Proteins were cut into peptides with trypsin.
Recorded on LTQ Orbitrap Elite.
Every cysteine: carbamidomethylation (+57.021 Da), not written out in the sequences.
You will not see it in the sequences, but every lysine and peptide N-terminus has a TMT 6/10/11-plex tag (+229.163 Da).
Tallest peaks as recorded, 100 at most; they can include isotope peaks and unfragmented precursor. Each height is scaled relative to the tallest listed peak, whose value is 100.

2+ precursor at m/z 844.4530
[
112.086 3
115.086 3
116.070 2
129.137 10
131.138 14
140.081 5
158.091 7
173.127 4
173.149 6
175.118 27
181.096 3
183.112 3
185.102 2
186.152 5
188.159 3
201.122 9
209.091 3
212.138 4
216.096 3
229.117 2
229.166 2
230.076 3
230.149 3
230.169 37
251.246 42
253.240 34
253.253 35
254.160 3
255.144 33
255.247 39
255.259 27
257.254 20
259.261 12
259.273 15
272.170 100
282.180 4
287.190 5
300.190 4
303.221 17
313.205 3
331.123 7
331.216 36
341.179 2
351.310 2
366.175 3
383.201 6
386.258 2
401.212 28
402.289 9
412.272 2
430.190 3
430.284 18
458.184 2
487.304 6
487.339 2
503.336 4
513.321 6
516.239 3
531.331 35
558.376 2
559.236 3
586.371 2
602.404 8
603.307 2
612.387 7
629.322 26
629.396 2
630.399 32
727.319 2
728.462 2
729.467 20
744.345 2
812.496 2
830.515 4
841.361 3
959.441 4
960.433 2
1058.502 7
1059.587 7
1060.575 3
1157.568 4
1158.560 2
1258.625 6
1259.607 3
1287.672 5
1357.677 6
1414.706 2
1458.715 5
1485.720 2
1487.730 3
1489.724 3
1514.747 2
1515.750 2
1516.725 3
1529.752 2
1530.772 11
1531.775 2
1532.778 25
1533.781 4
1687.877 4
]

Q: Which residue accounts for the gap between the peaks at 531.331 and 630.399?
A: The step is 99.068; valine (V) has residue mass 99.068 and matches it.

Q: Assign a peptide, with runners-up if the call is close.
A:
- TVTVVTNDLDEPR (0.99)

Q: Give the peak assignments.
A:
- imm. R-NH3, 112.09
- reporter, 129.14
- reporter, 131.14
- y1-NH3, 158.09
- internal VT-CO, 173.13
- y1, 175.12
- internal VT-H2O, 183.11
- internal VT, 201.12
- internal TN, 216.10
- internal DL, 229.12
- internal ND, 230.08
- whole tag, 230.17
- y2-H2O, 254.16
- y2-NH3, 255.14
- y2, 272.17
- internal VTV-H2O, 282.18
- internal VTV, 300.19
- a1, 303.22
- internal TND, 331.12
- b1, 331.22
- y3-H2O, 383.20
- y3, 401.21
- a2, 402.29
- b2-H2O, 412.27
- internal VTND, 430.19
- b2, 430.28
- internal NDLD, 458.18
- a3, 503.34
- b3-H2O, 513.32
- y4, 516.24
- b3, 531.33
- a4, 602.40
- b4-H2O, 612.39
- y5, 629.32
- b4, 630.40
- y6-NH3, 727.32
- b5, 729.47
- y6, 744.35
- b6-H2O, 812.50
- b6, 830.52
- y7-NH3, 841.36
- y8, 959.44
- y9, 1058.50
- b8, 1059.59
- y10, 1157.57
- y11, 1258.63
- y12, 1357.68